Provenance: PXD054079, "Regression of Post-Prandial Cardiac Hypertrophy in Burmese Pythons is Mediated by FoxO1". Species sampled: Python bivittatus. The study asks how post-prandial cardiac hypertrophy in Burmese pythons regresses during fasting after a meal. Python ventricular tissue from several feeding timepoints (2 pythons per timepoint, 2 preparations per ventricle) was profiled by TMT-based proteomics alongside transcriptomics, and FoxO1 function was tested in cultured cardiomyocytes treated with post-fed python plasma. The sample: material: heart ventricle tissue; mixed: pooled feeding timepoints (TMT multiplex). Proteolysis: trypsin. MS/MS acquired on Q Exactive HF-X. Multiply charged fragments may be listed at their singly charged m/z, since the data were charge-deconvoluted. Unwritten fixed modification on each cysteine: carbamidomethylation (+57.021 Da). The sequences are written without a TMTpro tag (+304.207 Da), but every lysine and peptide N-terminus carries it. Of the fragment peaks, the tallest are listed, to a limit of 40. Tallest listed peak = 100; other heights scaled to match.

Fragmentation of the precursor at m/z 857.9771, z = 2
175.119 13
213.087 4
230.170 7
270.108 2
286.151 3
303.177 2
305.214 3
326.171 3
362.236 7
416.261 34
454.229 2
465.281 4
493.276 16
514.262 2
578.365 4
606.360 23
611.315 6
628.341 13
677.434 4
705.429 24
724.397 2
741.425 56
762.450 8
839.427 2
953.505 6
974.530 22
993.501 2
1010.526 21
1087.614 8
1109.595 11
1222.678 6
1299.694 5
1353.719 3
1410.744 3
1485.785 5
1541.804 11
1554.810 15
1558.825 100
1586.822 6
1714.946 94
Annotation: 175.119 y1+ +R, 303.177 y2+ +Q, 416.261 y3+ +I, 628.341 y5+ +PD, 741.425 y6+ +I, 953.505 y8+ +PD, 1010.526 y9+ +G, 1109.595 y10+ +V, 1222.678 y11+ +L, 1353.719 y12+ +M, 362.236 b1+ +G, 493.276 b2+ +M, 606.360 b3+ +L, 705.429 b4+ +V, 762.450 b5+ +G, 974.530 b7+ +PD, 1087.614 b8+ +I, 1299.694 b10+ +PD, 286.151 y2-NH3+, 514.262 y4-NH3+, 611.315 y5-NH3+, 724.397 y6-NH3+, 839.427 y7-NH3+, 993.501 y9-NH3+, 465.281 a2+, 578.365 a3+, 677.434 a4+, 1714.946 p+, 213.087 int. PD, 270.108 int. GPD, 326.171 int. PDI, 454.229 int. PDIQ, 305.214 cleaved tag
Peptide: GMLVGPDIPDIQR [confident]
Modified residues: only the fixed ones
Theoretical neutral mass: 1713.9408 Da
Cleavages seen: 10 of 12
Taxon: Python bivittatus
Residues whose order the peaks leave open: P6-D7, P9-D10